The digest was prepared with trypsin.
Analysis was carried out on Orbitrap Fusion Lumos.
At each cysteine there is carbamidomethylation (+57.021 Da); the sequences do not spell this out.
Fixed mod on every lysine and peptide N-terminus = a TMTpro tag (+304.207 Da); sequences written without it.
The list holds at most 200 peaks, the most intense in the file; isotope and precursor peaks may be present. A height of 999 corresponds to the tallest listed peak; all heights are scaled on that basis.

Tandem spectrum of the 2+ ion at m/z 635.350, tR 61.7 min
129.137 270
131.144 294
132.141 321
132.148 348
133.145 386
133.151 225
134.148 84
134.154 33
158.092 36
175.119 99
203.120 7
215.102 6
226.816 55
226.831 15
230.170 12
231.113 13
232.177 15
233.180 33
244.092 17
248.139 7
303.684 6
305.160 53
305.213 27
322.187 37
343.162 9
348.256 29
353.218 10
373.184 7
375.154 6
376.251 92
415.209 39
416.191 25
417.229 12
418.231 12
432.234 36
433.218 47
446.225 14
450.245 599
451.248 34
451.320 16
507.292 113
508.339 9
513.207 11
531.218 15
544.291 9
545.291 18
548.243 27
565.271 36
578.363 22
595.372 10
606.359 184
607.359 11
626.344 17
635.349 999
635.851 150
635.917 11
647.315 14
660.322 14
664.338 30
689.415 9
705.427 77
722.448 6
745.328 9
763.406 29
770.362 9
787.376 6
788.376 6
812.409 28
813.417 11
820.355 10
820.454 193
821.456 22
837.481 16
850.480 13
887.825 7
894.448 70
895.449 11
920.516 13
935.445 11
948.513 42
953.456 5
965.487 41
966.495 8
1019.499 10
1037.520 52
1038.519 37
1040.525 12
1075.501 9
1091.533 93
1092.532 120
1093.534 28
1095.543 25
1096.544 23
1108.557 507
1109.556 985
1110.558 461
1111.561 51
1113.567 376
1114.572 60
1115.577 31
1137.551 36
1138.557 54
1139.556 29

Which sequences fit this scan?
- AMVVDQFR (almost certain, 99%)

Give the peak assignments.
{"175.119": "y1", "322.187": "y2", "450.245": "y3", "565.271": "y4", "664.338": "y5", "763.406": "y6", "894.448": "y7", "376.251": "b1", "507.292": "b2", "606.359": "b3", "705.427": "b4", "820.454": "b5", "948.513": "b6", "158.092": "y1-NH3", "305.160": "y2-NH3", "432.234": "y3-H2O", "433.218": "y3-NH3", "548.243": "y4-NH3", "647.315": "y5-NH3", "348.256": "a1", "578.363": "a3", "920.516": "a6", "626.344": "precursor-H2O++", "635.349": "precursor++", "343.162": "int(VDQ)", "305.213": "cleaved tag", "129.137": "tag reporter", "131.144": "tag reporter", "132.141": "tag reporter", "132.148": "tag reporter", "133.145": "tag reporter", "133.151": "tag reporter", "134.148": "tag reporter", "134.154": "tag reporter", "451.248": "y3 13C", "607.359": "b3 13C", "635.851": "precursor++ 13C", "821.456": "b5 13C", "895.449": "y7 13C"}

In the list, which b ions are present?
b1, b2, b3, b4, b5 and b6.

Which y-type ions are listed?
y1, y2, y3, y4, y5, y6 and y7.

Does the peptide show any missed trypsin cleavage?
None present.